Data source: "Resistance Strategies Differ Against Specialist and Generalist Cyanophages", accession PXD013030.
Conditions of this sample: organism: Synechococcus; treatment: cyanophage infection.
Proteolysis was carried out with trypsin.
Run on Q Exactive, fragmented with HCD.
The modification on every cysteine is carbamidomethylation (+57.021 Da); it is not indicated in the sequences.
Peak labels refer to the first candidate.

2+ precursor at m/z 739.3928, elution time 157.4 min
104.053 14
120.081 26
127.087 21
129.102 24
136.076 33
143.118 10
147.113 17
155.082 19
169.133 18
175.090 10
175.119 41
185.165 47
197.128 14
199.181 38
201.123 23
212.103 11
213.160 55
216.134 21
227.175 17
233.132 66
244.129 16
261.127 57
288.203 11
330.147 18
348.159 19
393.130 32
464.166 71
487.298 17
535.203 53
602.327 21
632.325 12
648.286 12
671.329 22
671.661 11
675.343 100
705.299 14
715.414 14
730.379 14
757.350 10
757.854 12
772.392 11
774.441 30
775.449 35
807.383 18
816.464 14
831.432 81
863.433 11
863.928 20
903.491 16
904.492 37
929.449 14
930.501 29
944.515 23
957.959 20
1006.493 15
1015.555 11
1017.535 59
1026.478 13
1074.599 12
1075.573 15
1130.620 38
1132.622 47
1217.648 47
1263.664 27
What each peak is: {"y1 +R": 175.119, "y2 +L": 288.203, "y4 +AQ": 487.298, "y5 +D": 602.327, "y6 +L": 715.414, "y7 +T": 816.464, "y8 +N": 930.501, "y9 +S": 1017.535, "y10 +L": 1130.620, "y11 +S": 1217.648, "b2 +M(+15.99)L": 261.127, "b3 +S": 348.159, "b2-CH4SO": 197.128, "b3-H2O": 330.147, "a2": 233.132, "prec-H2O^2": 730.379, "imm(M)": 104.053}
Leading candidate: M(+15.99)LSLSNTLDAQLR, near certain, 99%
Chemical formula: C61H108N18O22S
Monoisotopic mass: 1476.7606 Da
Share of listed intensity explained: 29%
Backbone bonds with an ion: 10 of 12
Cleavage: one end was not made by the enzyme